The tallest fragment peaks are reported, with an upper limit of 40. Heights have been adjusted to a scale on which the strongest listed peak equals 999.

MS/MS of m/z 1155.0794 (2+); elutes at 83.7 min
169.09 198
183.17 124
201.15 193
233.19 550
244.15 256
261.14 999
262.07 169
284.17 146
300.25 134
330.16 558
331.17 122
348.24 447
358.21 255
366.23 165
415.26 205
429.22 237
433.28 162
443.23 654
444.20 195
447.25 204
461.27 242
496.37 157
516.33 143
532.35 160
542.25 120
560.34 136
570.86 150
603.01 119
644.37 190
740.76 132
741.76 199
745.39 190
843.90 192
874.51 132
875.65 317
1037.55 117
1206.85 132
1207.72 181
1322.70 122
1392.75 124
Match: M[Oxidation]LSIVPLM[Oxidation]AGGGLYETGAGGSAPK
Chance of being right: 0.99
Modifications: oxidation on M1 and oxidation on M8; Molecular formula: C100H165N25O33S2; Calculated mass: 2308.1443 Da; Mass error: -0.0 ppm; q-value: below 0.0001; Taxon: Mycolicibacterium smegmatis; Observed mass: 2308.144 Da
Peak assignments: 233.19 is a2, 244.15 is y2, 261.14 is b2, 330.16 is b3-H2O, 348.24 is b3, 433.28 is a4, 443.23 is b4-H2O, 444.20 is b4-H2O 13C, 461.27 is b4, 516.33 is y6, 532.35 is a5, 542.25 is b5-H2O, 560.34 is b5, 644.37 is y8, 745.39 is y9, 874.51 is y10, 875.65 is y19^2+, 1037.55 is y11, 1207.72 is y13, 1392.75 is y16

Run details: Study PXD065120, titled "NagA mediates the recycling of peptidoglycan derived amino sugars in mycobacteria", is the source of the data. The biological material was derived from Mycolicibacterium smegmatis. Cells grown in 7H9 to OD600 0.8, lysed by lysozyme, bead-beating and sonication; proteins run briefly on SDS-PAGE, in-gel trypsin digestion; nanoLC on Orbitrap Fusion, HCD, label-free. Recorded for this sample: material: whole cells; medium: Middlebrook 7H9; time: mid-exponential phase (OD600 0.8); genotype: wild type. The proteins had been digested by trypsin. Spectra from Orbitrap Fusion. Low-resolution MS/MS; allow 0.5 m/z on fragment masses.